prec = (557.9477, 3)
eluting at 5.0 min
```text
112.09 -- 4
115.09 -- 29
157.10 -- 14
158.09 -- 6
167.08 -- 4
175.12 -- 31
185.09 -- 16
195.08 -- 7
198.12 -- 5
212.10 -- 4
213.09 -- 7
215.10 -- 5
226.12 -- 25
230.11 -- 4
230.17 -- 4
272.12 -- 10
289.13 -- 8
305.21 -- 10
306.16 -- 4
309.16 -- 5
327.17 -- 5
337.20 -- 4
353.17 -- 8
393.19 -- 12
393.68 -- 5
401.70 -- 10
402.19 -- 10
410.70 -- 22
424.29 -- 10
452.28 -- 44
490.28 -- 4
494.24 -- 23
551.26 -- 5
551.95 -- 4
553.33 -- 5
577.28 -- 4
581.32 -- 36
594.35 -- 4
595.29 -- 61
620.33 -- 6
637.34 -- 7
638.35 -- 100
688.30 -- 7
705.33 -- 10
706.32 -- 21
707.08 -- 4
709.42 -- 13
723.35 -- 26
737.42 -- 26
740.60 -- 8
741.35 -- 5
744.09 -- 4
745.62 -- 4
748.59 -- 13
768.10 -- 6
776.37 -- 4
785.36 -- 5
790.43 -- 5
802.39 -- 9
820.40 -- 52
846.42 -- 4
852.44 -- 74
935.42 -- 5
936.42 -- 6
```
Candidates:
- (+304.21)-FEGVDPQTTSMR 99%
PTMs: a TMTpro tag on the N-terminus
Calculated monoisotopic mass: 1670.8259 Da
Precursor mass error: -2.7 ppm
Bonds covered: 11 of 11
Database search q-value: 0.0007
Protein: Rab GDP dissociation inhibitor alpha (GDI1, P31150)
Residues: 158-169
Taxon: Homo sapiens
Specificity: one end was not made by the enzyme
Residues the ladder does not order: none
Fragment matches: 112.09 immonium R-NH3 | 157.10 int(GV) | 158.09 y1-NH3 | 175.12 y1 | 185.09 int(DP-CO) | 198.12 int(PQ-CO) | 212.10 int(QT-H2O) | 213.09 int(DP) | 215.10 int(VD) | 226.12 int(PQ) | 230.11 int(QT) | 272.12 int(GVD) | 289.13 y2-NH3 | 305.21 tag ion | 306.16 y2 | 309.16 int(PQT-H2O) | 327.17 int(PQT) | 353.17 y6-H2O(2+) | 393.19 y3 | 401.70 y7-H2O(2+) | 402.19 y7-NH3(2+) | 410.70 y7(2+) | 424.29 a1 | 452.28 b1 | 494.24 y4 | 551.95 p-H2O(3+) | 553.33 a2 | 577.28 y5-H2O | 581.32 b2 | 595.29 y5 | 620.33 b3-H2O | 638.35 b3 | 705.33 y6-H2O | 706.32 y6-NH3 | 709.42 a4 | 723.35 y6 | 737.42 b4 | 802.39 y7-H2O | 820.40 y7 | 852.44 b5 | 935.42 y8

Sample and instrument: Species of origin: Homo sapiens. Digestion of the proteins employed trypsin. Mass spectrometer Orbitrap Astral, fragmentation HCD.